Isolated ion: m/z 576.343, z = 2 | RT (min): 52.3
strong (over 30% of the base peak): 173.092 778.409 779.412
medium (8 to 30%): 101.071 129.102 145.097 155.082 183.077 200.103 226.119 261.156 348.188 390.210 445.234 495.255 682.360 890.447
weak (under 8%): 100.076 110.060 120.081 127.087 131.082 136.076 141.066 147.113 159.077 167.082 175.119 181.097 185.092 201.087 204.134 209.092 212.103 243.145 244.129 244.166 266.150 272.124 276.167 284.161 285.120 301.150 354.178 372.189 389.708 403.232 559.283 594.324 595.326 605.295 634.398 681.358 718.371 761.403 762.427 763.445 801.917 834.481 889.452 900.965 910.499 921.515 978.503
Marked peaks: y1-H2O = 129.10; y1 = 147.11; imm(Y) = 136.08; y7 = 910.50; y2 = 244.17; imm(F) = 120.08
Suggested sequence: KLYIKDFPK
Probability correct: 90%
Lower-ranked matches: n/a
Monoisotopic mass: 1150.6750 Da
Bond coverage: 3 of 8

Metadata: The sample analysed here came from Dreissena rostriformis bugensis. Conditions of this sample: material: digestive gland. Enzymatic digestion was performed using trypsin. MS instrument: Q Exactive HF-X.